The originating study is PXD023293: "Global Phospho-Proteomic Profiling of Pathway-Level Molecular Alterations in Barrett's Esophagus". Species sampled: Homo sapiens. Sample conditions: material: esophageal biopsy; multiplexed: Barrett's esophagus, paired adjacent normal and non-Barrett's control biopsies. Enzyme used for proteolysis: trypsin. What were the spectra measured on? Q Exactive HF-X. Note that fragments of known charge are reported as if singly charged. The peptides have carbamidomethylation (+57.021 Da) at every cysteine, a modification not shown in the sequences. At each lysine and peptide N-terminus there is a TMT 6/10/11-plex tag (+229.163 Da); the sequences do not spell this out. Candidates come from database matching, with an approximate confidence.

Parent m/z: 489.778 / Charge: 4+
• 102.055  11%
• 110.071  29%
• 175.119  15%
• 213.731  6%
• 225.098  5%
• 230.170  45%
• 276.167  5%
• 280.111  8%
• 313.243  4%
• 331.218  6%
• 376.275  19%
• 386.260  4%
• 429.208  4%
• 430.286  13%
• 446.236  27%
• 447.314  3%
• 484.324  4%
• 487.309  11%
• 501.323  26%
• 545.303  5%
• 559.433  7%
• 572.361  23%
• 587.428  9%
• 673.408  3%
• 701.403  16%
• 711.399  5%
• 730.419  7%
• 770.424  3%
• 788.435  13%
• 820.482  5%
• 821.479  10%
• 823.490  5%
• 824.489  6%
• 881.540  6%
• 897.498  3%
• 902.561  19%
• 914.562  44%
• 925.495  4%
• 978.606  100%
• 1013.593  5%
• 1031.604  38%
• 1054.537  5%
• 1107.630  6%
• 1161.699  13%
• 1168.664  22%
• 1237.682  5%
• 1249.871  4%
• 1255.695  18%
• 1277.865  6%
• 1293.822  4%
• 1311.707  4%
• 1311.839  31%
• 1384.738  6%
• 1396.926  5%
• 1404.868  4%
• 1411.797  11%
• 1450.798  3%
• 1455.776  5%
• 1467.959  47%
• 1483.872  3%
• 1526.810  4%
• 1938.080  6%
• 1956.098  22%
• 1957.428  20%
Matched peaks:
- cleaved tag, 230.170
- y7, 1031.604
- imm H, 110.071
- y4, 446.236
- b3, 501.323
- b4, 572.361
- p, 1956.098
- y8, 1168.664
- y6, 902.561
- y9, 1255.695
- b5, 701.403
- y1, 175.119
- b2, 430.286
- b6, 788.435
- imm E, 102.055
- b9, 1411.797
- b1, 331.218
- y10, 1384.738
- y5, 545.303
- b8, 1054.537
- y11, 1455.776
- y9-H2O, 1237.682
- int. SHEK, 711.399
- y7-H2O, 1013.593
- y4-NH3, 429.208
- b7, 925.495
- y12, 1526.810
- a7, 897.498
- b6-H2O, 770.424
- a5, 673.408
Proposed peptide: TVAAESHEKVPSSR [0.99]
PTMs: only the fixed ones
Elemental formula: C78[13C]8H144N22[15N]2O27
Calculated mass: 1955.0842 Da
Share of listed intensity explained: 49%
Source protein: Unconventional myosin-IXb (MYO9B, Q13459)
Protein positions: 1132-1145
Species: Homo sapiens